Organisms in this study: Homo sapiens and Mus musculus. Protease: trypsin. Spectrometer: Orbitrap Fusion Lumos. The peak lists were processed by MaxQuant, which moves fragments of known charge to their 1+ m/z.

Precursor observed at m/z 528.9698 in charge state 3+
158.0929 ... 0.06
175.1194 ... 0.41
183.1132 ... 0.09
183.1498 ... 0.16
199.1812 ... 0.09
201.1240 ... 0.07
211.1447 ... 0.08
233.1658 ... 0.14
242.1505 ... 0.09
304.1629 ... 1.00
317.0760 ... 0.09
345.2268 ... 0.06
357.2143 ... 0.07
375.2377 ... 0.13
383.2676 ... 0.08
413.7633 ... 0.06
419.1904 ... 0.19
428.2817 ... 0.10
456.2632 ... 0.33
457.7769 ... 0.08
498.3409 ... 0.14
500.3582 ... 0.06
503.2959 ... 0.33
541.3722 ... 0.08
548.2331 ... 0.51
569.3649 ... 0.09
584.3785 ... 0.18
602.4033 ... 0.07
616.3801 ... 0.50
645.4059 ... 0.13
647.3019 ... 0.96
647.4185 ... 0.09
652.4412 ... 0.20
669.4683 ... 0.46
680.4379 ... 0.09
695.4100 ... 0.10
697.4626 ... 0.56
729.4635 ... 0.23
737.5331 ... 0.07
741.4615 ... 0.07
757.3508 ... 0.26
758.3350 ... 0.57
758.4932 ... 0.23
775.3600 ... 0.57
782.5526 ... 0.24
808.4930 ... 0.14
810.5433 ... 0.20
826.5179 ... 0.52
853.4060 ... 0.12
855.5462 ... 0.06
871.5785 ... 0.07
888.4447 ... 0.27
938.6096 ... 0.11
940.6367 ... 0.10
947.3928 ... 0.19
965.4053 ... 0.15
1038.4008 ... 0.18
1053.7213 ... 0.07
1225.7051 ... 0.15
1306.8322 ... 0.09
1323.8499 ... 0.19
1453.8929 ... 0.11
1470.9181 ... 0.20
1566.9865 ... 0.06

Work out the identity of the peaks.
y1-17	158.09
y1	175.12
internal LQ	242.15
y2	304.16
internal LKD	357.21
y3	419.19
y4	548.23
b5	584.38
y5	647.30
a6	669.47
b6-17	680.44
b6	697.46
y6-18	757.35
y6-17	758.34
y6	775.36
a7	782.55
b7	810.54
y7	888.44
b8	938.61

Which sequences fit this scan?
- KLKDVLLQVEDER, probability 99%